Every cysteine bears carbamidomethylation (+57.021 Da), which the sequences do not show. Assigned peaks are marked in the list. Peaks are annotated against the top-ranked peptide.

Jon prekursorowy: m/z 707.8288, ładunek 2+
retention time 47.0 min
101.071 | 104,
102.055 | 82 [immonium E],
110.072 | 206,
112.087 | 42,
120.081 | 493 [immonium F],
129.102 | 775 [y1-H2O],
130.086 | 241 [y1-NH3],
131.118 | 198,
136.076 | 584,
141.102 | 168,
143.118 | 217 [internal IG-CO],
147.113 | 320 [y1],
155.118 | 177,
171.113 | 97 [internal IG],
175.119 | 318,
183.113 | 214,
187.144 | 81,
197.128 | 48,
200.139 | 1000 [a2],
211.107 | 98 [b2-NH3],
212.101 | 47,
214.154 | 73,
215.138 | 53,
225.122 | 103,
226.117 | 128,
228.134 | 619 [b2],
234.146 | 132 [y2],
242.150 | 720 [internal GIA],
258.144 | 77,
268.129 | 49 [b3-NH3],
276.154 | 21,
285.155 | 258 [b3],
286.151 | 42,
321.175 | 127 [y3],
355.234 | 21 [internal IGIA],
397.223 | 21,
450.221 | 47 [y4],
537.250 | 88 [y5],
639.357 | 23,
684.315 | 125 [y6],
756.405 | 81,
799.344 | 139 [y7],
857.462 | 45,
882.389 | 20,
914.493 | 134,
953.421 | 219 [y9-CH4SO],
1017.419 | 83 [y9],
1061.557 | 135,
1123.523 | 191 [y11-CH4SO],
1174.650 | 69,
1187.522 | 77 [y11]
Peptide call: NIGIAM(+15.99)DFSESSK
Certainty: confident, 99%
Modified residues: oxidation on M6
Formula: C59H95N15O23S
Monoisotopic mass: 1413.6446 Da
Cleavages seen: 10 of 12
Stretches of unproven order: N1-I2, A5-M6

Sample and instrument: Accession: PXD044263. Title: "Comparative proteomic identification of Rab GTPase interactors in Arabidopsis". The sample comes from Arabidopsis thaliana. Digestion: trypsin. Acquired on Q Exactive.